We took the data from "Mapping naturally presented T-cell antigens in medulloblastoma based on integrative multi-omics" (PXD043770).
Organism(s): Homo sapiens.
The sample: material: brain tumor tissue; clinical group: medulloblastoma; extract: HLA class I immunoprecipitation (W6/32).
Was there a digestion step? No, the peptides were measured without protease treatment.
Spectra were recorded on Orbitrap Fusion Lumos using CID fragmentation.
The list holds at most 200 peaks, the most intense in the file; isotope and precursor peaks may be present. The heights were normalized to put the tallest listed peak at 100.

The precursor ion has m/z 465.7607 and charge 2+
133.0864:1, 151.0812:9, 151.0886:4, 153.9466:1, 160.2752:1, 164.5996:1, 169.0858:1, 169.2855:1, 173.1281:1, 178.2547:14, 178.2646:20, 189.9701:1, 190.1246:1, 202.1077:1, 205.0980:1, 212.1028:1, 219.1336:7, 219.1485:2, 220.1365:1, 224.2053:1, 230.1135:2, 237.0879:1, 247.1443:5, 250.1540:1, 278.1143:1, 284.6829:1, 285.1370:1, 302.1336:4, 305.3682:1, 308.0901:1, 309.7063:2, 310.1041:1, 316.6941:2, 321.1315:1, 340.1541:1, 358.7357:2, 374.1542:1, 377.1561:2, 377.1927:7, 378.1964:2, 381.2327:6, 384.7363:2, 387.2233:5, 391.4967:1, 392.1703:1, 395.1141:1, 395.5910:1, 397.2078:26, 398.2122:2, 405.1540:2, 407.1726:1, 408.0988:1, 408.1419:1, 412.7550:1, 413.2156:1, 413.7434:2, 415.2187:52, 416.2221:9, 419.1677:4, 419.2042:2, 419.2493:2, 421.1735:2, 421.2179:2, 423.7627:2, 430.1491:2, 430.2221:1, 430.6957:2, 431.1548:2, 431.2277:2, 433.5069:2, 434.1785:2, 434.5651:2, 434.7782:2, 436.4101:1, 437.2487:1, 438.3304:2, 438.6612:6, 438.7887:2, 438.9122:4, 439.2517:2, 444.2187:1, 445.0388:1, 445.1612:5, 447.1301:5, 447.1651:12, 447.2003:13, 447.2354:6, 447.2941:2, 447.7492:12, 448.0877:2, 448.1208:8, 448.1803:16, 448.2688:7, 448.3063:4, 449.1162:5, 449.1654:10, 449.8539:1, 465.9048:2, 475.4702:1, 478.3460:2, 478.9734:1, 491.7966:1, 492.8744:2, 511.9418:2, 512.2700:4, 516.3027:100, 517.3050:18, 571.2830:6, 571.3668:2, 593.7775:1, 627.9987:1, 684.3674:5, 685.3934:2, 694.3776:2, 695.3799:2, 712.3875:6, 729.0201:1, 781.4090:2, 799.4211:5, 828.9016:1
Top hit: AETLPSLSI
ID confidence: 0.98
Close rivals: none in contention
Modifications: none | Monoisotopic mass: 929.5070 Da | Intensity explained: 45% | Cleavages seen: 5 of 8 | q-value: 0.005 | From protein: Bifunctional 3'-phosphoadenosine 5'-phosphosulfate synthase 2 (PAPSS2, O95340) | Organism: Homo sapiens | Observed mass: 929.507 Da | Order taken from the database: A1-T3, S6-L7
Assignments: 219.1336: y2 | 220.1365: y2 isotope | 302.1336: b3 | 387.2233: a4 | 397.2078: b4-H2O | 398.2122: b4-H2O isotope | 415.2187: b4 | 416.2221: b4 isotope | 419.2493: y4 | 512.2700: b5 | 516.3027: y5 | 517.3050: y5 isotope | 694.3776: b7-H2O | 695.3799: b7-H2O isotope | 712.3875: b7 | 781.4090: b8-H2O | 799.4211: b8